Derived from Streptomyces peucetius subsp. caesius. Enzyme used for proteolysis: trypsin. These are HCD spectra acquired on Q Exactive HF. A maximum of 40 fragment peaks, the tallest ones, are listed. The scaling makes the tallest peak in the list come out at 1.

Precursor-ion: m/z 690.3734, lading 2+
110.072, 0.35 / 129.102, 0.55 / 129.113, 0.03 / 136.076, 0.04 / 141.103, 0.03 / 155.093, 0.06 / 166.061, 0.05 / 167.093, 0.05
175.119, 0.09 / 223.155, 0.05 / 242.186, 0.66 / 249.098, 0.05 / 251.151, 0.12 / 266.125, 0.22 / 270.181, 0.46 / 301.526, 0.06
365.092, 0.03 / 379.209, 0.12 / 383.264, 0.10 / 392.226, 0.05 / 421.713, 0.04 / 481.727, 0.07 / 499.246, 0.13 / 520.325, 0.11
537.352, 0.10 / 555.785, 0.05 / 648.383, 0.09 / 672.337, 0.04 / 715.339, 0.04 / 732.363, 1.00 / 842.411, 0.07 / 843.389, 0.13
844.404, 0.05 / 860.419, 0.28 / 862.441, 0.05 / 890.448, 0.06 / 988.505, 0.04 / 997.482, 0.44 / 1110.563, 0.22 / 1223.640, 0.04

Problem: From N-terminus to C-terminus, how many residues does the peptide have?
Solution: The peptide has 12 residues.

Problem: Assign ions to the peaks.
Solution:
y7: 732.36
a2: 242.19
a1: 129.10
b2: 270.18
y9: 997.48
Imm-H: 110.07
y8: 860.42
y10: 1110.56
internal-HQ: 266.13
y9++: 499.25
y8-NH3: 843.39
internal-IH: 251.15
internal-IHQ: 379.21
b4: 520.33
b3: 383.26
y1: 175.12
b5: 648.38
y8-H2O: 842.41
y10++: 555.79
internal-IH-CO: 223.16
y7-NH3: 715.34
y11: 1223.64
y8-H2O++: 421.71
Imm-R: 129.11

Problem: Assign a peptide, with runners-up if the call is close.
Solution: (+57.02)-VLIHQPSSQTGR, very likely, 85%

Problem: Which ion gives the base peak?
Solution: It is y7 at m/z 732.363: the last 7 residues (PSSQTGR), charge 1+.

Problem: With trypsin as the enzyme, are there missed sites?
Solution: Count: 0.

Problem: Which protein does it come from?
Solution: ATP-dependent Clp protease proteolytic subunit (clpP, A0ABY6I8N9), residues 142 to 153.